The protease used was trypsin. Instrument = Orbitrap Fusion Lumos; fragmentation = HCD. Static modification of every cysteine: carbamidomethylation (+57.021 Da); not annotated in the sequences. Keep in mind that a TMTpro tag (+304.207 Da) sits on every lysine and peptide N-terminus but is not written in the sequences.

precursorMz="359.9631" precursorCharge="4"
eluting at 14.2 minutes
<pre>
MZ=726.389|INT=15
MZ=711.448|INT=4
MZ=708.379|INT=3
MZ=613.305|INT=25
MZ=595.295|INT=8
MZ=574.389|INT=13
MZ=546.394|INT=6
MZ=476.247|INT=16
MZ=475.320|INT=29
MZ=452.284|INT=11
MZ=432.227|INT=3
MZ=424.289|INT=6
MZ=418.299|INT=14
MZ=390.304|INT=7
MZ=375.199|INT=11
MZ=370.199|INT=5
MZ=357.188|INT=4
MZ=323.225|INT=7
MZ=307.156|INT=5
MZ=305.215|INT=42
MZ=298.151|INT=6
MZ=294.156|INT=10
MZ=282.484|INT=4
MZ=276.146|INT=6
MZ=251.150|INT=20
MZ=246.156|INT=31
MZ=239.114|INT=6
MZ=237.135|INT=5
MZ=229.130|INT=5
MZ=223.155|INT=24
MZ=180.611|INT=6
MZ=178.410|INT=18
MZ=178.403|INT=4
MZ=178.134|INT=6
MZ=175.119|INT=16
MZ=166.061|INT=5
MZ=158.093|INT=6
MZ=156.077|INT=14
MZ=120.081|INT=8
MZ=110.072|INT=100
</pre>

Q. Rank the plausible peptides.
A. LGVHLHTEAR
ID confidence: very high, 99%

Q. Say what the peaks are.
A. immonium H (110.072), y1-17 (158.093), y1 (175.119), int(HL-28) (223.155), y2-17 (229.130), int(VH) (237.135), int(HT) (239.114), y2 (246.156), int(HL) (251.150), int(GVH) (294.156), y5-18^2 (298.151), tag ion (305.215), y5^2 (307.156), y3-18 (357.188), y3 (375.199), a1 (390.304), b1 (418.299), y7^2 (432.227), b2 (475.320), y4 (476.247), a3 (546.394), b3 (574.389), y5-18 (595.295), y5 (613.305), y6-18 (708.379), b4 (711.448), y6 (726.389)

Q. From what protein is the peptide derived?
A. Tumor necrosis factor ligand superfamily member 9 (TNFSF9, P41273), residues 212 to 221.

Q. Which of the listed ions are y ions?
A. y1, y2, y3, y4, y5, y6 and y7.

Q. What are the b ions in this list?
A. b1, b2, b3 and b4.